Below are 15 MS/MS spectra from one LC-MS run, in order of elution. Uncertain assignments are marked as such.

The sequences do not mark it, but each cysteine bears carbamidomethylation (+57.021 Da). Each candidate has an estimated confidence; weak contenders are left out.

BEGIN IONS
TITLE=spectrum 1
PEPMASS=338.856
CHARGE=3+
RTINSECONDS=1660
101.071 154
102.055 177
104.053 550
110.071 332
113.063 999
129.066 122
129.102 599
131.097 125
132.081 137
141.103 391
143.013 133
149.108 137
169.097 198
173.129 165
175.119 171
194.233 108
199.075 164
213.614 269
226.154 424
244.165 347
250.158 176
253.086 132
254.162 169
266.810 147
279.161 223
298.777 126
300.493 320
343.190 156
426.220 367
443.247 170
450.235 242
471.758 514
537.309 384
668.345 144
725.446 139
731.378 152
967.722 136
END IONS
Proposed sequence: AGSIGEARPR isolated at M+1 (99%)
Modifications: none
Calculated monoisotopic mass: 1012.5414 Da
Protein match: Uncharacterized protein (LOC112279795, A0A7I4DEK9)
Residues the ladder does not order: S3-I4, G5-E6, A7-P9
Peaks accounted for:
m/z 175.119: y1
m/z 250.158: y4(2+)
m/z 343.190: y6(2+)
m/z 443.247: y8(2+)
m/z 471.758: y9(2+)
m/z 129.066: b2
m/z 254.162: y2-18
m/z 668.345: y6-17
m/z 101.071: a2
m/z 102.055: imm(E)

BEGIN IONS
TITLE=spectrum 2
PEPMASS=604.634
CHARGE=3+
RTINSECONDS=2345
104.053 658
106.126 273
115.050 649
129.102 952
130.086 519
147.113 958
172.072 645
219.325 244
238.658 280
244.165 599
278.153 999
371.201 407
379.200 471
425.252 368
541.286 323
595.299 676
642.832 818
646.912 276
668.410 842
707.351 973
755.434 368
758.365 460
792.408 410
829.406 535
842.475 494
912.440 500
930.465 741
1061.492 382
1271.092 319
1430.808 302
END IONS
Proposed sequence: GGGGGLEGEQQSSPAQKPK (99%)
Modifications: none
Calculated monoisotopic mass: 1810.8810 Da
Protein match: Uncharacterized protein (LOC112279795, A0A7I4DEK9)
Residues the ladder does not order: G5-L6, G8-Q11, P14-K17
Peaks accounted for:
m/z 147.113: y1
m/z 244.165: y2
m/z 668.410: y6
m/z 842.475: y8
m/z 642.832: y12(2+)
m/z 707.351: y13(2+)
m/z 792.408: y15(2+)
m/z 115.050: b2
m/z 172.072: b3
m/z 129.102: y1-18
m/z 130.086: y1-17
m/z 541.286: y10-17(2+)
m/z 425.252: int. PAQK

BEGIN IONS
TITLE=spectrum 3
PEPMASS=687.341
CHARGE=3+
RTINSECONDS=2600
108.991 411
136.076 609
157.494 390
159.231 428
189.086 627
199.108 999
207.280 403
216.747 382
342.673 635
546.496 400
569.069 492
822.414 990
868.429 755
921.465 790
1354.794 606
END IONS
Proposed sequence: SEPTPSKPGHATPSPPSGGNR isolated at M+2 (60%)
Peaks accounted for:
m/z 342.673: y7(2+)
m/z 868.429: y9
m/z 822.414: y17(2+)
m/z 921.465: y19(2+)
m/z 189.086: a2
m/z 199.108: int. PT

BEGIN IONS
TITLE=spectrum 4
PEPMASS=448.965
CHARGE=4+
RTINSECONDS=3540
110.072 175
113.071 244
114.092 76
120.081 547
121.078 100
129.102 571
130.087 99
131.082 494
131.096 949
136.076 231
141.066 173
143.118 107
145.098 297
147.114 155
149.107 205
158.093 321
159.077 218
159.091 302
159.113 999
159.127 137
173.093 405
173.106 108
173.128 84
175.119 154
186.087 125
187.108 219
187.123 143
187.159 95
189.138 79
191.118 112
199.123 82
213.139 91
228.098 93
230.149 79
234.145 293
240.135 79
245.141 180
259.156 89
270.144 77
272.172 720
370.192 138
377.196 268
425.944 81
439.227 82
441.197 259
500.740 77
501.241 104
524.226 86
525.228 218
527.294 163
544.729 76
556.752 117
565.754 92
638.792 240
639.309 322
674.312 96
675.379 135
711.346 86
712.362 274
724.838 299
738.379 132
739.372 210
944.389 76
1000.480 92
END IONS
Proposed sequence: GTSVTAFEKDDN[Deamidated]GHVSK (90%)
Modifications: deamidation on N12
Calculated monoisotopic mass: 1791.8275 Da
Residues the ladder does not order: G1-T2, S3-V4, F7-E8, K9-N12, G13-V15
Peaks accounted for:
m/z 147.114: y1
m/z 234.145: y2
m/z 527.294: y5
m/z 1000.480: y9
m/z 500.740: y9(2+)
m/z 638.792: y11(2+)
m/z 674.312: y12(2+)
m/z 724.838: y13(2+)
m/z 159.077: b2
m/z 129.102: y1-18
m/z 130.087: y1-17
m/z 556.752: y10-17(2+)
m/z 141.066: b2-18
m/z 228.098: b3-18
m/z 131.082: a2
m/z 110.072: imm(H)
m/z 120.081: imm(F)

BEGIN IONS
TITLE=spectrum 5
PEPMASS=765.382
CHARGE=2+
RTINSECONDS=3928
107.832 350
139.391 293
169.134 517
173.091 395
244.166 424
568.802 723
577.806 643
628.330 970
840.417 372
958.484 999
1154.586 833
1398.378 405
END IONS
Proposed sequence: EASSPVTQTPDTAPK isolated at M+1 (90%)
Modifications: none
Calculated monoisotopic mass: 1527.7417 Da
Residues the ladder does not order: E1-S4, P5-V6, T7-T9, P10-A13, P14-K15
Peaks accounted for:
m/z 244.166: y2
m/z 628.330: y6
m/z 958.484: y9
m/z 577.806: y11(2+)
m/z 840.417: y8-17
m/z 568.802: y11-18(2+)
m/z 173.091: a2

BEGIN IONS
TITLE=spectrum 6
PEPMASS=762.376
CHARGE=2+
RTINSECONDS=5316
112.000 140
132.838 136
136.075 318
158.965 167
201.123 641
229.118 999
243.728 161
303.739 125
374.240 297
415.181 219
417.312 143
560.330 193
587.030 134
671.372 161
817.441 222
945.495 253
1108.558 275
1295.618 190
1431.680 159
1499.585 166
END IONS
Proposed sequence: VEADYQEQSVNLK isolated at M+1 (99%)
Modifications: none
Calculated monoisotopic mass: 1521.7311 Da
Protein match: Calcyclin-binding protein (LOC112281930, A0A7I4DH69)
Residues the ladder does not order: V1-E2, A3-D4, E7-Q8, S9-V10, N11-K13
Peaks accounted for:
m/z 374.240: y3
m/z 560.330: y5
m/z 817.441: y7
m/z 945.495: y8
m/z 1108.558: y9
m/z 229.118: b2
m/z 415.181: b4
m/z 671.372: y6-17
m/z 201.123: a2
m/z 136.075: imm(Y)

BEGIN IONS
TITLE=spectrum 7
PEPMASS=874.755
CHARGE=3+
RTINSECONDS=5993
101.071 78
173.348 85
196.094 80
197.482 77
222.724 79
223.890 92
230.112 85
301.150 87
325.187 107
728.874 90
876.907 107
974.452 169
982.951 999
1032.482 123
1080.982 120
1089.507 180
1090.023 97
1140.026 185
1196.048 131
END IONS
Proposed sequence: LTQTNVPDEDRYGNATVVENTER isolated at M+1 (60%)
Peaks accounted for:
m/z 876.907: y15(2+)
m/z 982.951: y17(2+)
m/z 1032.482: y18(2+)
m/z 1089.507: y19(2+)
m/z 1140.026: y20(2+)
m/z 1080.982: y19-17(2+)
m/z 325.187: b3-18
m/z 230.112: int. TQ
m/z 101.071: imm(Q)

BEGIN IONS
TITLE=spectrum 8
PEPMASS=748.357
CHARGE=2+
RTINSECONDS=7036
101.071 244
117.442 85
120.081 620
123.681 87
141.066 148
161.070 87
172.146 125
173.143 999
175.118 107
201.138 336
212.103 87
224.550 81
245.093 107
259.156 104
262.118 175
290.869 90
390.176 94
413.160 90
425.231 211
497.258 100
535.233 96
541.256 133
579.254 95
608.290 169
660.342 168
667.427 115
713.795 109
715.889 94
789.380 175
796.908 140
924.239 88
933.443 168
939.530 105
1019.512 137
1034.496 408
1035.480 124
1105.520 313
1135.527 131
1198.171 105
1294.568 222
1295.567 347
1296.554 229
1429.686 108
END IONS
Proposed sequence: FNQATASDGWELR isolated at M+1 (99%)
Modifications: none
Calculated monoisotopic mass: 1493.6899 Da
Protein match: NAD(P)-binding domain-containing protein (LOC112277312, A0A2K1IDM6)
Residues the ladder does not order: F1-N2, A6-D8, G9-L12
Peaks accounted for:
m/z 175.118: y1
m/z 660.342: y5
m/z 933.443: y8
m/z 1034.496: y9
m/z 1105.520: y10
m/z 262.118: b2
m/z 390.176: b3
m/z 608.290: y11-18(2+)
m/z 245.093: b2-17
m/z 101.071: imm(Q)
m/z 120.081: imm(F)

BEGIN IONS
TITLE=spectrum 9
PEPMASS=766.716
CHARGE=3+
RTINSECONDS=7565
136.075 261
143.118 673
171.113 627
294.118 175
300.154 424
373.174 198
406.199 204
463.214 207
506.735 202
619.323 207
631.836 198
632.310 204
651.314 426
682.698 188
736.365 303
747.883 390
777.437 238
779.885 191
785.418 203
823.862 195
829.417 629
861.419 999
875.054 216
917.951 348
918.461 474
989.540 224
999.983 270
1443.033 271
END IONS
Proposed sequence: AVEYLYSGIPESAEM[Oxidation]RPVGGR isolated at M+1 (90%)
Modifications: oxidation on M15
Calculated monoisotopic mass: 2296.1158 Da
Protein match: Ubiquitin receptor RAD23 (LOC112287222, A0A2K1JY94)
Residues the ladder does not order: A1-V2, G8-I9, P10-R21
Peaks accounted for:
m/z 651.314: y12(2+)
m/z 736.365: y14(2+)
m/z 779.885: y15(2+)
m/z 861.419: y16(2+)
m/z 917.951: y17(2+)
m/z 171.113: b2
m/z 300.154: b3
m/z 463.214: b4
m/z 747.883: y15-64(2+)
m/z 829.417: y16-64(2+)
m/z 143.118: a2
m/z 136.075: imm(Y)

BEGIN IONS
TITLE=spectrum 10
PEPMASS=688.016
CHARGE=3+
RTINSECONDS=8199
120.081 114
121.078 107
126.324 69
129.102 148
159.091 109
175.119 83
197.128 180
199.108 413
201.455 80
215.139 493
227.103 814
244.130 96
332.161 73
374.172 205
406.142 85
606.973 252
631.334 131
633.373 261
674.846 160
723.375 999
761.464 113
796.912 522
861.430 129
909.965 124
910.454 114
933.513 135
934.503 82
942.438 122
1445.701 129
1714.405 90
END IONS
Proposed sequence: ELPEFPSEQAGDKPITFR isolated at M+1 (99%)
Modifications: none
Calculated monoisotopic mass: 2060.0215 Da
Residues the ladder does not order: E1-L2, E8-A10, G11-D12, P14-F17
Peaks accounted for:
m/z 175.119: y1
m/z 633.373: y5
m/z 761.464: y6
m/z 933.513: y8
m/z 631.334: y11(2+)
m/z 674.846: y12(2+)
m/z 723.375: y13(2+)
m/z 796.912: y14(2+)
m/z 861.430: y15(2+)
m/z 909.965: y16(2+)
m/z 606.973: y16(3+)
m/z 215.139: a2
m/z 199.108: int. PE-28
m/z 227.103: int. PE
m/z 244.130: int. DK
m/z 332.161: int. FPS
m/z 374.172: int. PEF
m/z 120.081: imm(F)

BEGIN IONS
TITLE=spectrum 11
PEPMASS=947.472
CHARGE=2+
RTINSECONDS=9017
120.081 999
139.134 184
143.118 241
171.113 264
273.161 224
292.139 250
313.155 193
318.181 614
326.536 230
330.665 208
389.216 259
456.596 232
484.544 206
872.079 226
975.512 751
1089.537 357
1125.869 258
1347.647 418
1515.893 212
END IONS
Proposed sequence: GIFAGTEENPEFLNEVK (90%)
Modifications: none
Calculated monoisotopic mass: 1892.9156 Da
Protein match: Rhodanese domain-containing protein (LOC112292707, A0A2K1JBZ1)
Residues the ladder does not order: G1-I2, G5-T6, P10-K17
Peaks accounted for:
m/z 975.512: y8
m/z 1089.537: y9
m/z 1347.647: y11
m/z 171.113: b2
m/z 318.181: b3
m/z 389.216: b4
m/z 143.118: a2
m/z 120.081: imm(F)

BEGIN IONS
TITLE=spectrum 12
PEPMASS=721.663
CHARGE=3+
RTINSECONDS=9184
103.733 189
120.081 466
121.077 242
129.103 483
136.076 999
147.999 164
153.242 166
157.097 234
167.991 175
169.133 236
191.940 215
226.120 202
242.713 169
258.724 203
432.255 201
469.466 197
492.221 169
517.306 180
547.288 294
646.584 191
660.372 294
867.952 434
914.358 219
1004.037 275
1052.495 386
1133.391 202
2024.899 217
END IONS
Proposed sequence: DGYM[Oxidation]ISSGSPVNDYIDSAVR isolated at M+1 (90%)
Modifications: oxidation on M4
Calculated monoisotopic mass: 2160.9634 Da
Residues the ladder does not order: D1-S9, P10-V11, N12-Y14, S17-R20
Peaks accounted for:
m/z 432.255: y4
m/z 547.288: y5
m/z 660.372: y6
m/z 1052.495: y9
m/z 914.358: b9
m/z 136.076: imm(Y)

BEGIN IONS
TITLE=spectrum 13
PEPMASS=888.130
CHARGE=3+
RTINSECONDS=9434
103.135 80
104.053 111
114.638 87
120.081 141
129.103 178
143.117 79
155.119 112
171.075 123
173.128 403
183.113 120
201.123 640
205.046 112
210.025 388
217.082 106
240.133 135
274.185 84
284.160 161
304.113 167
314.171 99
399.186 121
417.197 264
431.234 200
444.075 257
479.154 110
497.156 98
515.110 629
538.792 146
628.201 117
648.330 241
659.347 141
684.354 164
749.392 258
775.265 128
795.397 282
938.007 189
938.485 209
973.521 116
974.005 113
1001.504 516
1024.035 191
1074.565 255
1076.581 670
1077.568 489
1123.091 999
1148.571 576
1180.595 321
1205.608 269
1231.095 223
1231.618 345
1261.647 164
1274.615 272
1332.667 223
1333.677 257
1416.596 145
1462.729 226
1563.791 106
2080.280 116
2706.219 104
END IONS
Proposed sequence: LSTDPTTAAELVEKEPAIFTGSEVR isolated at M+1 (99%)
Modifications: none
Calculated monoisotopic mass: 2660.3545 Da
Protein match: mitochondrial processing peptidase (LOC112293601, A9SI85)
Residues the ladder does not order: L1-S2, A9-V12, E13-K14, P16-I18, T20-E23, V24-R25
Peaks accounted for:
m/z 274.185: y2
m/z 648.330: y6
m/z 795.397: y7
m/z 1076.581: y10
m/z 538.792: y10(2+)
m/z 1205.608: y11
m/z 1462.729: y13
m/z 938.007: y17(2+)
m/z 973.521: y18(2+)
m/z 1024.035: y19(2+)
m/z 1074.565: y20(2+)
m/z 1123.091: y21(2+)
m/z 1180.595: y22(2+)
m/z 201.123: b2
m/z 417.197: b4
m/z 183.113: b2-18
m/z 284.160: b3-18
m/z 399.186: b4-18
m/z 1077.568: b21-18(2+)
m/z 173.128: a2
m/z 217.082: int. TD
m/z 304.113: int. STD
m/z 314.171: int. AEL
m/z 120.081: imm(F)

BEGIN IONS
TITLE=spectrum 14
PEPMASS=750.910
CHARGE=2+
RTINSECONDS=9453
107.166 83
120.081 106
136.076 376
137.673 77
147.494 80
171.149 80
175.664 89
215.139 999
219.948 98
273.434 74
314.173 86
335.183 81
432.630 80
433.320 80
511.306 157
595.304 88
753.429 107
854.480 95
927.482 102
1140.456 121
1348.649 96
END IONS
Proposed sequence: FLHIIESSPVYPV (90%)
Modifications: none
Calculated monoisotopic mass: 1499.8024 Da
Residues the ladder does not order: F1-I4, I5-E6, P9-Y11, P12-V13
Peaks accounted for:
m/z 215.139: y2
m/z 511.306: b4
m/z 753.429: b6
m/z 927.482: b8
m/z 120.081: imm(F)
m/z 136.076: imm(Y)

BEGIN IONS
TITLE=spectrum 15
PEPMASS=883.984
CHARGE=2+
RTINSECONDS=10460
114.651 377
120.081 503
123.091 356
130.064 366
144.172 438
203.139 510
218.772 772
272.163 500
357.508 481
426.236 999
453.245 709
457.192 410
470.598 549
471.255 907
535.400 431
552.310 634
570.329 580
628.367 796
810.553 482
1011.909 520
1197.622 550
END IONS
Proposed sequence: AGATAVVPETLEPSLQLA (60%)
Peaks accounted for:
m/z 203.139: y2
m/z 628.367: y6
m/z 1197.622: y11
m/z 471.255: b6
m/z 570.329: b7
m/z 453.245: b6-18
m/z 552.310: b7-18
m/z 426.236: int. PSLQ

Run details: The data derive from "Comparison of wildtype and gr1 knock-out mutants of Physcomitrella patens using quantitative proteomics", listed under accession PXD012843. This one is from Physcomitrium patens. The study asks how loss of the plastid/mitochondrial glutathione reductase GR1 affects the moss proteome and redox balance. Wild-type background (redox sensor line) and gr1 knockout protonema were metabolically labelled with 15N and mixed, under low light or after 1 h of high light, with one label swap per light condition. The sample: material: protonema; treatment: high light; time: 1 h; mixed genotypes: wild type background (plastid roGFP2 sensor line) and gr1 knockout. The protease here was trypsin. MS instrument: Q Exactive | fragmentation: HCD.